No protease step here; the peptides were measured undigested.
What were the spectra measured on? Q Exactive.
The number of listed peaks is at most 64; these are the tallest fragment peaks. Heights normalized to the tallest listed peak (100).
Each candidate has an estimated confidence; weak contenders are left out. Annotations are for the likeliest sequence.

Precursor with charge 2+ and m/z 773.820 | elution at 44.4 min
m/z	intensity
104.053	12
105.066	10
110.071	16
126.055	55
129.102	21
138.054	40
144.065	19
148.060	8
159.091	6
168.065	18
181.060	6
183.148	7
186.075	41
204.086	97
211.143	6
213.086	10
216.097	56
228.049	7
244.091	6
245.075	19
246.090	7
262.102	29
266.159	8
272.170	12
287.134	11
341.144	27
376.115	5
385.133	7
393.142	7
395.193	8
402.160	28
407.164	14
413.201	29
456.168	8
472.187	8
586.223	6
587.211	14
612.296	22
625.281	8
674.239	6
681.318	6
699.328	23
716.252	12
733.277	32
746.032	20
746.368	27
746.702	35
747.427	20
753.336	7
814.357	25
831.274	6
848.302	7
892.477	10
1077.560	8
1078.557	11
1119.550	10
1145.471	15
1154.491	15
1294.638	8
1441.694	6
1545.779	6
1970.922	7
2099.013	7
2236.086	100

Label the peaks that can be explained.
y1 +E 148.060 | y2 +N 262.102 | y3 +M 393.142 | y6 +PDQ 733.277 | y7 +D 848.302 | y10 +PLS 1145.471 | b2 +SQ 216.097 | b3 +A 287.134 | b4 +D 402.160 | b6 +PL 612.296 | b7 +S 699.328 | b8 +D 814.357 | b11 +PDQ 1154.491 | y2-H2O 244.091 | y2-NH3 245.075 | y3-NH3 376.115 | y6-NH3 716.252 | y7-NH3 831.274 | b4-NH3 385.133 | b7-H2O 681.318 | internal PDQ 341.144 | internal DPLS 413.201 | internal DPDQ 456.168 | internal PDQM 472.187 | internal PDQMN 586.223 | internal PLSDPD 625.281 | M immonium 104.053

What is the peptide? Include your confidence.
1. SQADPLSDPDQMNE - near certain

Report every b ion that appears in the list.
b2, b3, b4, b6, b7, b8 and b11.

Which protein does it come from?
Pro-glucagon (GCG, P01275, Homo sapiens), residues 36 to 49.

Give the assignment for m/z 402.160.
Peak at m/z 402.160, assigned b4: the first 4 residues (SQAD), charge 1+.